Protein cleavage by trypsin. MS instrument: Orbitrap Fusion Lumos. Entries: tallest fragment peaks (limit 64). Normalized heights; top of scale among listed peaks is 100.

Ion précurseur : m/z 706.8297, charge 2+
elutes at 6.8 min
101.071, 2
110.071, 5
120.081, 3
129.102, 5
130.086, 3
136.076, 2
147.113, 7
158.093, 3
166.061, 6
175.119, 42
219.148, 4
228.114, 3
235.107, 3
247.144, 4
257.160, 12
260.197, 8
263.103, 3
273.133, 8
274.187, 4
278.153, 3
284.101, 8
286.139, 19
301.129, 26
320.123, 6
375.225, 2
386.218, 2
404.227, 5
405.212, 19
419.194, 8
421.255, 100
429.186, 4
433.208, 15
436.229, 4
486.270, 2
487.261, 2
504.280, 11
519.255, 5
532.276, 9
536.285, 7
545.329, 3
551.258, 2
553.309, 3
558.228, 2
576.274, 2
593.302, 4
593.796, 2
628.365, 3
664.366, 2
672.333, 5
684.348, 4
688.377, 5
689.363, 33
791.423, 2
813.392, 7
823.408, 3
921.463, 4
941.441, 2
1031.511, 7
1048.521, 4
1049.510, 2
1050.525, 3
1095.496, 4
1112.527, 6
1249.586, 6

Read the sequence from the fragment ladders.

The 2+ precursor at m/z 706.8297 corresponds to a neutral mass of 1411.645 Da.

The y ions, taken from the C-terminus, build up from water plus a proton (19.018):
y1 147.113: +128.095 = K
y2 260.197: +113.084 = L/I
y3 375.225: +115.028 = D
y5 545.329: +170.104 = a gap that could be A + V, or G + L/I
y(n) 1112.527: +567.198 = a stretch that the mass alone does not identify
y(n) 1249.586: +137.059 = H
From the last y ion to the whole peptide (MH+): 163.07 = Y

The b ions, taken from the N-terminus, build up from a proton (1.007):
b2 301.129: +300.122 = a gap that could be H + Y, or N + W
b3 429.186: +128.057 = Q
b4 558.228: +129.042 = E

From b 558.228, y 545.329 and the neutral mass: 310.10 = a gap that could be M(+15.99) + Y

Putting the steps together: YHQE[gap 310.10][gap 170.104]DLK. This is not a full sequence. Read L as L or I.

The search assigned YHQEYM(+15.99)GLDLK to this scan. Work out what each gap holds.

310.10 = YM(+15.99) (calculated 310.099)
170.104 = GL (calculated 170.106)
Its calculated mass is 1411.644 Da, and the precursor gives 1411.645.

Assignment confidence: very high
Assigned peaks:
101.071,imm. Q
110.071,imm. H
129.102,y1-H2O
130.086,y1-NH3
136.076,imm. Y
147.113,y1
260.197,y2
273.133,a2
301.129,b2
375.225,y3
429.186,b3
545.329,y5
558.228,b4
628.365,y6-CH4SO
791.423,y7-CH4SO
1095.496,y9-NH3
1112.527,y9
1249.586,y10